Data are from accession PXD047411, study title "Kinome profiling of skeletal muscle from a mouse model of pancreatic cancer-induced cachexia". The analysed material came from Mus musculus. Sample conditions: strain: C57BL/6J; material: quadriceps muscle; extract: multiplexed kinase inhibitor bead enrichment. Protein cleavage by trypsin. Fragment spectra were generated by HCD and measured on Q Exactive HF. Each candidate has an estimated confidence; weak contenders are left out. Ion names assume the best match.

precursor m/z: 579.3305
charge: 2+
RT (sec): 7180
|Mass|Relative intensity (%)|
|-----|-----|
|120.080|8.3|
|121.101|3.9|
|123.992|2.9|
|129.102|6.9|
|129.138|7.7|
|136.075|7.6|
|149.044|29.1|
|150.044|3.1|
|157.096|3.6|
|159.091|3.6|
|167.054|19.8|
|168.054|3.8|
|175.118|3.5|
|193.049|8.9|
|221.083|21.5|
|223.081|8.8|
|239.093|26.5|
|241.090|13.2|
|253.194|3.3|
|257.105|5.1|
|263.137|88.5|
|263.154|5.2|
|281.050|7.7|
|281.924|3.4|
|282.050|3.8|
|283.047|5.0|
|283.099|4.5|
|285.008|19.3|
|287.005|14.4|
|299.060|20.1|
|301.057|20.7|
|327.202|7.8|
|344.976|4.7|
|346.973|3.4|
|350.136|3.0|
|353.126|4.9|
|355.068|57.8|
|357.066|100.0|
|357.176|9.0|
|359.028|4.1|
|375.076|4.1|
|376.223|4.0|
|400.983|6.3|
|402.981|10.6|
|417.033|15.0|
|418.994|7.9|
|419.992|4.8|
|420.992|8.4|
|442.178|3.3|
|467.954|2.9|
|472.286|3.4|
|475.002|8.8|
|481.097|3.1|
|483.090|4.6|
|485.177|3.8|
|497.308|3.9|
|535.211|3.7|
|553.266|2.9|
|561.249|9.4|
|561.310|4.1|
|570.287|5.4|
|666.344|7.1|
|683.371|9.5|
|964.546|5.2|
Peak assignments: 263.137 is y(2), 683.371 is b(7), 357.176 is b(4), 120.080 is Imm-F, 327.202 is internal VNL, 666.344 is b(7)-NH3, 129.102 is a(2), 570.287 is b(6), 376.223 is y(3), 157.096 is b(2), 553.266 is b(6)-NH3
Proposed sequence: VGEAVNLVIPF
Chance of being right: 0.99
Lower-ranked matches: none in contention
Molecular formula: C55H88N12O15 | Monoisotopic mass: 1156.6492 Da | Matched intensity: 21% | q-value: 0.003 | Protein: Myosin-binding protein C, slow-type (Mybpc1, A0A571BEN1) | Observed mass: 1156.646 Da | Specificity: one end was not made by the enzyme | Order not shown by the fragments: V1-G2, E3-A4, V5-N6, P10-F11